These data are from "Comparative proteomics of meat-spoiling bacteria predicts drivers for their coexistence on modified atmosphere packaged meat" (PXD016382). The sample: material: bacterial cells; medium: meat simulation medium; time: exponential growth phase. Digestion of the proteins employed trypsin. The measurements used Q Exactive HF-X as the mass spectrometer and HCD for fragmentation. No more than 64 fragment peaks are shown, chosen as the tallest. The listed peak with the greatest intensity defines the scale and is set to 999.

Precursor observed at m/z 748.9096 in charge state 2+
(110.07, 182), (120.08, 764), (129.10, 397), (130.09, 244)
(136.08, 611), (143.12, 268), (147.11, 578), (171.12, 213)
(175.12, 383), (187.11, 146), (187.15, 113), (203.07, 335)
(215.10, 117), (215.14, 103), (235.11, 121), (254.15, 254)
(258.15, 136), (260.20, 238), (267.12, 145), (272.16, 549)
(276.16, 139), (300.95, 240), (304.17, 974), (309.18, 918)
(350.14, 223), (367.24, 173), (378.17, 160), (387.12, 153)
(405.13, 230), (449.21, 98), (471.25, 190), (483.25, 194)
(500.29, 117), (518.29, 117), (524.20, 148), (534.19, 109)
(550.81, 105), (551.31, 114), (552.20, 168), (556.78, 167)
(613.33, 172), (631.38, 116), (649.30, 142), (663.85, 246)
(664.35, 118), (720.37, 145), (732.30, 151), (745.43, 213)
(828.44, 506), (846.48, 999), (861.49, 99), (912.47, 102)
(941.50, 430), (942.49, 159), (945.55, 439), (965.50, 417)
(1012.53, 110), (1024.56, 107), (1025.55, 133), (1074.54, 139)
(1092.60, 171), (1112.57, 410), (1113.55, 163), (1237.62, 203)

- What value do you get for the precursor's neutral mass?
  It is 1495.805 Da, since (m/z − 1.00728) × 2 gives that value.

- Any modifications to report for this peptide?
  No, none to report.

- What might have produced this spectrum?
  GITIFHGQGYYLK (firm)

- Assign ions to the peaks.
  110.07 -> Imm-H, 120.08 -> Imm-F, 129.10 -> y1-18, 130.09 -> y1-17, 136.08 -> Imm-Y, 143.12 -> a2, 147.11 -> y1, 171.12 -> b2, 254.15 -> b3-18, 260.20 -> y2, 272.16 -> b3, 367.24 -> b4-18, 483.25 -> y8^2+, 556.78 -> y9^2+, 613.33 -> y10^2+, 663.85 -> y11^2+, 828.44 -> y7, 965.50 -> y8, 1112.57 -> y9, 1237.62 -> b11

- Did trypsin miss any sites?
  The peptide contains none.